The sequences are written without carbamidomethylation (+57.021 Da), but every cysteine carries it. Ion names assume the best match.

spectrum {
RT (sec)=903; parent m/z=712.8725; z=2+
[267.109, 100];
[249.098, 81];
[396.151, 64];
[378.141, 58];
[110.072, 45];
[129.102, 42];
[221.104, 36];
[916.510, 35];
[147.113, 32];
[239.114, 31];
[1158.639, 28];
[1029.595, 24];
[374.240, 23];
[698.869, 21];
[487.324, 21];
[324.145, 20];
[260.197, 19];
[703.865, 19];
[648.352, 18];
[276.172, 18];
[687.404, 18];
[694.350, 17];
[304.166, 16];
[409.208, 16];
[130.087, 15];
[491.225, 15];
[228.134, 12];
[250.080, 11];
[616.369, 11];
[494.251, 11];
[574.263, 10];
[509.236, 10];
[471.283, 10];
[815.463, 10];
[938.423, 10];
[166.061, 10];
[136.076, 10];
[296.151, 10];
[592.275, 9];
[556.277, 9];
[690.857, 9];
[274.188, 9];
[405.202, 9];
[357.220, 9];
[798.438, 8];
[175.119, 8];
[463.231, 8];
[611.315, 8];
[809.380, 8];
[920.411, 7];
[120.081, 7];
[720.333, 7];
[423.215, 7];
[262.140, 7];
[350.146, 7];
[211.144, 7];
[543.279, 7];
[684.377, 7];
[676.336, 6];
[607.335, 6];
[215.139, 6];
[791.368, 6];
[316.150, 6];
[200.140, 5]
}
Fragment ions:
147.113,y1 +K
260.197,y2 +L
374.240,y3 +N
487.324,y4 +L
616.369,y5 +E
687.404,y6 +A
815.463,y7 +Q
916.510,y8 +T
1029.595,y9 +L
1158.639,y10 +E
648.352,y11++ +H
267.109,b2 +EH
396.151,b3 +E
509.236,b4 +L
809.380,b7 +TQA
938.423,b8 +E
129.102,y1-H2O
130.087,y1-NH3
798.438,y7-NH3
249.098,b2-H2O
378.141,b3-H2O
491.225,b4-H2O
592.275,b5-H2O
720.333,b6-H2O
791.368,b7-H2O
920.411,b8-H2O
239.114,a2
703.865,parent-H2O++
200.140,internal LN-CO
215.139,internal LT
228.134,internal LN
110.072,immonium H
Interpretation: EHELTQAELNLK
How sure: near certain
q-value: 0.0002
Taxon: Saccharomyces cerevisiae
Precursor neutral mass: 1423.730 Da
Order not shown by the fragments: none

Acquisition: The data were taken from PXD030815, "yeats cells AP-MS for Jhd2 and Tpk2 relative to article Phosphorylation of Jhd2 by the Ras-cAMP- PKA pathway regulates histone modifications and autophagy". This sample is of Saccharomyces cerevisiae origin. Recorded for this sample: material: affinity-purified protein complexes from cell lysate; medium: YPD rich medium; time: grown to OD600 1.0; extract: anti-FLAG or IgG bead affinity purification, on-bead trypsin digest. Peptides were generated by digestion with trypsin. Measured on Q Exactive HF (HCD).